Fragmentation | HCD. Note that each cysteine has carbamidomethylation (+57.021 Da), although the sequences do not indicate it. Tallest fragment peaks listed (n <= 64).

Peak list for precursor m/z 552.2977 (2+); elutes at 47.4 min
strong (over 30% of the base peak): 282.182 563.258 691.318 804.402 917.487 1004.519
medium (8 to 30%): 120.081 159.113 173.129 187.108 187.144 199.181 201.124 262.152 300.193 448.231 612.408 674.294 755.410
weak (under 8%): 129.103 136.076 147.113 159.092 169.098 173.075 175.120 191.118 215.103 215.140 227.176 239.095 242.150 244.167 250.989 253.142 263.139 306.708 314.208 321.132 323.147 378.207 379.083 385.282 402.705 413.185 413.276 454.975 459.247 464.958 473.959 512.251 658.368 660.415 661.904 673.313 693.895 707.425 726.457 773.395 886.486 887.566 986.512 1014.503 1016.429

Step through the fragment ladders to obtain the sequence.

Taking the precursor at m/z 552.2977 with its charge of 2+, we get a neutral mass of 1102.581 Da.

y ladder from the C-terminus, baseline water + proton = 19.018:
y1 175.120: +156.102 = R
y2 262.152: +87.032 = S
y3 448.231: +186.079 = W
y4 563.258: +115.027 = D
y5 691.318: +128.060 = Q
y6 804.402: +113.084 = L/I
y7 917.487: +113.085 = L/I
y8 1004.519: +87.032 = S
The last y ion falls 99.07 short of MH+, which corresponds to V

Start at 1.007 (a proton) and follow the b series from the N-terminus:
b2 187.108: +186.101 = possibly S + V (order not shown)
b3 300.193: +113.085 = L/I
b4 413.276: +113.083 = L/I

Calculated mass 1102.577 Da; matched peptide VSLLQDWSR. These steps cannot tell L from I.

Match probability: 99%
Peak identities:
159.092 W immonium
159.113 a2
169.098 b2-H2O
173.129 int. SL-CO
175.120 y1
187.108 b2
199.181 int. LL-CO
201.124 int. SL
227.176 int. LL
242.150 int. LQ
262.152 y2
282.182 b3-H2O
300.193 b3
314.208 int. SLL
385.282 a4
402.705 y6^2
413.276 b4
448.231 y3
459.247 y7^2
563.258 y4
673.313 y5-H2O
674.294 y5-NH3
691.318 y5
804.402 y6
917.487 y7
986.512 y8-H2O
1004.519 y8